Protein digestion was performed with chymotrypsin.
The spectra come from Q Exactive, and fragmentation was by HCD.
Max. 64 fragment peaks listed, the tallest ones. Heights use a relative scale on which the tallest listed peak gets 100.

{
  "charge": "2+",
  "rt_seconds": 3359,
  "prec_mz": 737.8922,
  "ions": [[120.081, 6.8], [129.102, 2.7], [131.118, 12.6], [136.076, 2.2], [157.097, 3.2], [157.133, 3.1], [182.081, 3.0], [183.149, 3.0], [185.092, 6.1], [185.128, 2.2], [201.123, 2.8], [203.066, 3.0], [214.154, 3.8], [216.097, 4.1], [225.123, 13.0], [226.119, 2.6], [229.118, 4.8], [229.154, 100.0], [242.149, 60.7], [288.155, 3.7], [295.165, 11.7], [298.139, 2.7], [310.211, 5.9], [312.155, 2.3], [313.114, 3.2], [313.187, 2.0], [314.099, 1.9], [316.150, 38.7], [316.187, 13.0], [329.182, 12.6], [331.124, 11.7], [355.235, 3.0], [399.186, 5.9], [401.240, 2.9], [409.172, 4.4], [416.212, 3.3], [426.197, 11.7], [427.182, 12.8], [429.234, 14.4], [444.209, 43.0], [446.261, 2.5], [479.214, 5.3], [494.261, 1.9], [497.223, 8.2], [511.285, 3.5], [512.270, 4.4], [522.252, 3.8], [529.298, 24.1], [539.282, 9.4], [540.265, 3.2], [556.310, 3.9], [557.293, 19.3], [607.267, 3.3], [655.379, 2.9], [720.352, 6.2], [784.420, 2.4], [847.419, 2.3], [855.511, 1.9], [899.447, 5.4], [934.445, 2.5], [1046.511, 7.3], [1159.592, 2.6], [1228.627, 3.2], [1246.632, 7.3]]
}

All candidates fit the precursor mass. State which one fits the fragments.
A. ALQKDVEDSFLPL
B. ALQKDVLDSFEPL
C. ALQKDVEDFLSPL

C.

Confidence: 0.99
Peak assignments:
- y2, 229.154
- y3, 316.187
- b5-NH3, 539.282
- b9, 1046.511
- b11, 1246.632
- immonium F, 120.081
- b8, 899.447
- b5, 556.310
- b11-H2O, 1228.627
- a2, 157.133
- b6, 655.379
- b10, 1159.592
- b7, 784.420
- b2, 185.128
- b3, 313.187